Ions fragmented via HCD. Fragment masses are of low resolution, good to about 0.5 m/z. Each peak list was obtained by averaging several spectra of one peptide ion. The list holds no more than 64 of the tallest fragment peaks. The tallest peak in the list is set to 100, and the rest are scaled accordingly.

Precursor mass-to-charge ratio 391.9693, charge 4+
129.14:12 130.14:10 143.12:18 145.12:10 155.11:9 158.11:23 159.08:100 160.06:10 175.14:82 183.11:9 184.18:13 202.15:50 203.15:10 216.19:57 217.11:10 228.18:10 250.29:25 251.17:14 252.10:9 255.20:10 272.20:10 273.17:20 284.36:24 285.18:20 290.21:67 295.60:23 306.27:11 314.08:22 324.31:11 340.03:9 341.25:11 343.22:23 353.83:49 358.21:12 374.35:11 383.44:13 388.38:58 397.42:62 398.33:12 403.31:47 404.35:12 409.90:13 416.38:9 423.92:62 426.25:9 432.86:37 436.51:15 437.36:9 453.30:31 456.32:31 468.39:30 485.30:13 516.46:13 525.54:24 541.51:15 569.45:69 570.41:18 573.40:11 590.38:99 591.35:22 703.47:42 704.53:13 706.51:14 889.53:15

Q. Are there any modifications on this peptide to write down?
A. The answer is no.

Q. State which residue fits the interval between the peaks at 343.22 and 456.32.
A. The gap comes to 113.10. The residue that fits is leucine or isoleucine (L/I), residue mass 113.08.

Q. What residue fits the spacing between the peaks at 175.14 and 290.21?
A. The residue mass of aspartate (D) is 115.03, which matches the gap of 115.07.

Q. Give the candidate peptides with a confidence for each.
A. RADLIHSAANLLDR [very strong, 99%]

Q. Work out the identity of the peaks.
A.
y1: 175.14
b5: 569.45
y2: 290.21
b8-H2O(2+): 423.92
b7(2+): 397.42
b11(3+) or b7-H2O(2+): 388.38
y3(2+): 202.15
b6(2+): 353.83
y3: 403.31
b8(2+): 432.86
b4: 456.32
b9(2+): 468.39
b10(2+): 525.54
y1-NH3: 158.11
b3: 343.22
y2-NH3: 273.17
b5+i: 570.41
b6: 706.51
y4 or b10-H2O(2+): 516.46
a1: 129.14
y3+i: 404.35
b2: 228.18
y2-H2O: 272.20

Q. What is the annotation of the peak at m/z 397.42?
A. That peak, m/z 397.42, is b7(2+): the first 7 residues (RADLIHS), charge 2+.

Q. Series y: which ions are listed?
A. y1, y2 and y3.